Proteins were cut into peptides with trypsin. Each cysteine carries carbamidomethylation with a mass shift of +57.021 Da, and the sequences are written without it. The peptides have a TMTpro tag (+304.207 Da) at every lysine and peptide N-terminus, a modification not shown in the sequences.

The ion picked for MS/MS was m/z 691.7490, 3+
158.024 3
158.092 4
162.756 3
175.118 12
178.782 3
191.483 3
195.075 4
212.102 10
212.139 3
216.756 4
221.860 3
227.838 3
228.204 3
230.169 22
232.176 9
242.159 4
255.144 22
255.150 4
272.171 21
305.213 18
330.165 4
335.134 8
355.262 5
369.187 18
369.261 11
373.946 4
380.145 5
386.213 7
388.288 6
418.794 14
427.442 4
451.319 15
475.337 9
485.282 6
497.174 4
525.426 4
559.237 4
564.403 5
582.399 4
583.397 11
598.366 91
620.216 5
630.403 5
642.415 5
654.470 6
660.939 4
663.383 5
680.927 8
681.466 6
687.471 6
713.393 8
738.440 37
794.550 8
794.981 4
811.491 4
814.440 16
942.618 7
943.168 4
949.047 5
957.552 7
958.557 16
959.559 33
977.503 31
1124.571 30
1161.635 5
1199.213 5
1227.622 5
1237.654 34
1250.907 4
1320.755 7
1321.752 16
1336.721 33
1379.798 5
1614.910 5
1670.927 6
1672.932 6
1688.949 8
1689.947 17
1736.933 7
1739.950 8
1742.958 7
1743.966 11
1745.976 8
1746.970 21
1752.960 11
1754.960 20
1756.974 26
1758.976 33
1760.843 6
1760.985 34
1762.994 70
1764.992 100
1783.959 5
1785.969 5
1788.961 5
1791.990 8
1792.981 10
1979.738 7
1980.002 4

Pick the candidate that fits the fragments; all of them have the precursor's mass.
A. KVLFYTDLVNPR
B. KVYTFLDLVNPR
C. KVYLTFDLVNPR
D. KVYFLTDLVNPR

A - KVLFYTDLVNPR.

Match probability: 0.99
Explained peaks:
| m/z | ion |
|---|---|
| 175.118 | y1 |
| 272.171 | y2 |
| 386.213 | y3 |
| 485.282 | y4 |
| 598.366 | y5 |
| 713.393 | y6 |
| 814.440 | y7 |
| 977.503 | y8 |
| 1124.571 | y9 |
| 1237.654 | y10 |
| 1336.721 | y11 |
| 369.261 | b1++ |
| 418.794 | b2++ |
| 475.337 | b3++ |
| 630.403 | b5++ |
| 680.927 | b6++ |
| 738.440 | b7++ |
| 794.981 | b8++ |
| 158.092 | y1-NH3 |
| 255.144 | y2-NH3 |
| 369.187 | y3-NH3 |
| 330.165 | int. TDL |
| 380.145 | int. YTD |
| 305.213 | whole tag |